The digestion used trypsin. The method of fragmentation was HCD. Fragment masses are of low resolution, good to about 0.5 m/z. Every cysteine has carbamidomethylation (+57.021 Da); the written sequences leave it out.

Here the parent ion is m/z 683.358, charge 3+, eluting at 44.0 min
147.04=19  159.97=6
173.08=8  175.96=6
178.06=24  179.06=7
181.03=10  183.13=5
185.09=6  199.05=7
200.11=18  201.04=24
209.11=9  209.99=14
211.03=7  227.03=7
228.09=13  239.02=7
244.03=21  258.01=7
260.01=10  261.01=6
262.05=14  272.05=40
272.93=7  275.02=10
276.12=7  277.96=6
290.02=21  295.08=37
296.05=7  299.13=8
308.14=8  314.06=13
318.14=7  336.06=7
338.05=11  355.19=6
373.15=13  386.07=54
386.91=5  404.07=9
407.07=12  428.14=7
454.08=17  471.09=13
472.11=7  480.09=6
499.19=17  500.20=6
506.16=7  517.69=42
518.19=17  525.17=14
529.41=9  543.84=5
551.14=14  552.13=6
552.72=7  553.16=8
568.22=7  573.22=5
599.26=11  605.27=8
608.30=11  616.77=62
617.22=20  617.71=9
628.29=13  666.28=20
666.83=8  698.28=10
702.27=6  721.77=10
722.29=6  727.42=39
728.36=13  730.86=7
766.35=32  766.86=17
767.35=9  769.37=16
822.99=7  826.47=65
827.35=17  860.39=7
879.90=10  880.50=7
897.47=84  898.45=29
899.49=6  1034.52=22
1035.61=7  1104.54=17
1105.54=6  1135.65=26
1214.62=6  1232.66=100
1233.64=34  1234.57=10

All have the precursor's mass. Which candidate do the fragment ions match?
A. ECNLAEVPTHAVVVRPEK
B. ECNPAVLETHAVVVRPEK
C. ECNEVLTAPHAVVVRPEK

A = ECNLAEVPTHAVVVRPEK. b and y ions that find a matching peak: 21 for A, 16 for B and 14 for C.

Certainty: 0.99
Peaks accounted for: 147.04 y1; 258.01 y2-H2O; 262.05 a2; 272.05 b2-H2O; 290.02 b2; 355.19 y3-H2O; 373.15 y3; 386.07 b3-H2O; 386.91 b3-H2O isotope; 404.07 b3; 517.69 y9^2+; 529.41 y4; 616.77 y11^2+; 628.29 y5; 666.28 y12^2+; 727.42 y6; 728.36 y6 isotope; 730.86 y13^2+; 766.35 y14^2+; 822.99 y15^2+; 826.47 y7; 827.35 y7 isotope; 879.90 y16^2+; 897.47 y8; 898.45 y8 isotope; 1034.52 y9; 1035.61 y9 isotope; 1135.65 y10; 1214.62 y11-H2O; 1232.66 y11; 1233.64 y11 isotope